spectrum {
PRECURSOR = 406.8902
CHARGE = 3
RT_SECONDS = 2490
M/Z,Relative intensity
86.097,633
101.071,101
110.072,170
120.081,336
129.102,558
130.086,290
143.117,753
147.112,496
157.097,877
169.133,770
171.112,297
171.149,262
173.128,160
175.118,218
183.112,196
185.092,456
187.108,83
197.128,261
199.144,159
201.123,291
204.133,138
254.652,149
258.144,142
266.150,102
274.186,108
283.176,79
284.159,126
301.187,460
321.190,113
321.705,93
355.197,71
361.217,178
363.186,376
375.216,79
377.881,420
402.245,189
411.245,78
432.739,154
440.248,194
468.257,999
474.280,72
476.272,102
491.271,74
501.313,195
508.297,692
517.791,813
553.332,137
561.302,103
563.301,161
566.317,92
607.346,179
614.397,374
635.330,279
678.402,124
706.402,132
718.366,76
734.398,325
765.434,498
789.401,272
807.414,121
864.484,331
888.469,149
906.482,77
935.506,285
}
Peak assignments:
mz,ion
120.08,immonium F
129.10,y1-18
130.09,y1-17
147.11,y1
157.10,a2
185.09,b2
187.11,y2-17
204.13,y2
266.15,b3-18
283.18,y3-18
284.16,b3
301.19,y3
355.20,b4
375.22,int. AFR
377.88,y10^3
432.74,y7^2
468.26,y8^2
474.28,int. VAFR
517.79,y9^2
561.30,y5
566.32,y10^2
935.51,y8
Peptide matches:
1) SPVAFRPYPGK [highly likely]
PTMs: none
Monoisotopic mass: 1217.6557 Da
Error: -5.7 ppm
Explained intensity: 41%
Bond coverage: 8 of 10
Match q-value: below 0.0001
From protein: SnoaL-like domain-containing protein (RAM_17510, A0A9R0NWK8)
Residues: 28-38
Species: Amycolatopsis mediterranei
Precursor neutral mass: 1217.649 Da

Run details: The origin of the sample is Amycolatopsis mediterranei S699. Conditions of this sample: material: cells. The digestion used trypsin. MS used: Q Exactive.